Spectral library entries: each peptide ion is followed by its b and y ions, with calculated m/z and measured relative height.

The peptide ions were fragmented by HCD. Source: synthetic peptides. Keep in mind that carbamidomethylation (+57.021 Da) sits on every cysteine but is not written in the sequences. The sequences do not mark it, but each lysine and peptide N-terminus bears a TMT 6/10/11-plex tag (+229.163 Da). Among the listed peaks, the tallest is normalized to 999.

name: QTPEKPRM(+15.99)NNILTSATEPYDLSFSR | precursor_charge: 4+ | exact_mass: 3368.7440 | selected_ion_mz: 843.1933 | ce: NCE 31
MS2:
1) 492.743 363 [y8 2+]
2) 496.251 91 [y4]
3) 595.334 136 [b11 3+]
4) 609.336 136 [y5]
5) 633.029 227 [b12 3+]
6) 666.712 182 [b13 3+]
7) 695.722 227 [b14 3+]
8) 719.401 227 [b15 3+]
9) 724.362 136 [y6]
10) 753.084 227 [b16 3+]
11) 778.935 45 [b9 2+]
12) 796.098 318 [b17 3+]
13) 828.449 91 [b18 3+]
14) 887.426 136 [y7]
15) 949.040 91 [b12 2+]
16) 984.479 999 [y8]
17) 999.564 45 [b13 2+]
18) 1043.080 45 [b14 2+]
19) 1078.599 91 [b15 2+]
20) 1113.521 182 [y9]
21) 1129.122 45 [b16 2+]
22) 1193.644 227 [b17 2+]
23) 1214.569 227 [y10]
24) 1285.606 45 [y11]
25) 1372.638 91 [y12]

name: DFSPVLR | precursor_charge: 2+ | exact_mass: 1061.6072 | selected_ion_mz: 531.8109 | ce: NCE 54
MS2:
1) 175.119 919 [y1]
2) 288.203 90 [y2]
3) 345.197 999 [b1]
4) 387.271 20 [y3]
5) 484.324 80 [y4]
6) 492.266 549 [b2]
7) 571.356 30 [y5]
8) 579.298 569 [b3]
9) 676.350 30 [b4]
10) 718.425 70 [y6]

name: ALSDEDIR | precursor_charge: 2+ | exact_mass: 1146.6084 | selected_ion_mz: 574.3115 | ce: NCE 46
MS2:
1) 175.119 549 [y1]
2) 288.203 999 [y2]
3) 301.207 260 [b1]
4) 403.230 20 [y3]
5) 414.291 90 [b2]
6) 501.323 40 [b3]
7) 532.273 40 [y4]
8) 616.350 140 [b4]
9) 745.393 30 [b5]
10) 860.420 60 [b6]

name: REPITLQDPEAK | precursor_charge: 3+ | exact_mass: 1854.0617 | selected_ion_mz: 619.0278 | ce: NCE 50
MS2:
1) 193.639 285 [b1 2+]
2) 258.161 285 [b2 2+]
3) 306.687 385 [b3 2+]
4) 337.208 29 [y4 2+]
5) 363.229 157 [b4 2+]
6) 376.276 685 [y1]
7) 386.271 485 [b1]
8) 413.753 185 [b5 2+]
9) 447.313 999 [y2]
10) 470.295 571 [b6 2+]
11) 515.314 200 [b2]
12) 534.324 29 [b7 2+]
13) 576.355 457 [y3]
14) 591.838 57 [b8 2+]
15) 612.367 100 [b3]
16) 673.408 542 [y4]
17) 725.451 100 [b4]
18) 788.435 14 [y5]
19) 826.498 86 [b5]
20) 939.582 43 [b6]
21) 1067.641 14 [b7]
22) 1182.668 29 [b8]

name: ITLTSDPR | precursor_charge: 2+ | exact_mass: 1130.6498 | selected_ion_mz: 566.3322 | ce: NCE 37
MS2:
1) 175.119 130 [y1]
2) 272.172 999 [y2]
3) 343.254 90 [b1]
4) 444.302 70 [b2]
5) 557.386 50 [b3]
6) 658.434 40 [b4]
7) 745.466 20 [b5]
8) 860.493 420 [b6]

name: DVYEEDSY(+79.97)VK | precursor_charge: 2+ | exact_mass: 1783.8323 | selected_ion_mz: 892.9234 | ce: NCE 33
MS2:
1) 345.197 999 [b1]
2) 376.276 939 [y1]
3) 444.266 679 [b2]
4) 475.344 230 [y2]
5) 607.329 360 [b3]
6) 718.374 60 [y3]
7) 736.371 350 [b4]
8) 805.406 509 [y4]
9) 865.414 200 [b5]
10) 920.433 160 [y5]
11) 980.441 400 [b6]
12) 1049.475 90 [y6]
13) 1067.473 50 [b7]
14) 1178.518 40 [y7]
15) 1310.503 40 [b8]
16) 1341.581 90 [y8]
17) 1409.571 50 [b9]
18) 1440.650 50 [y9]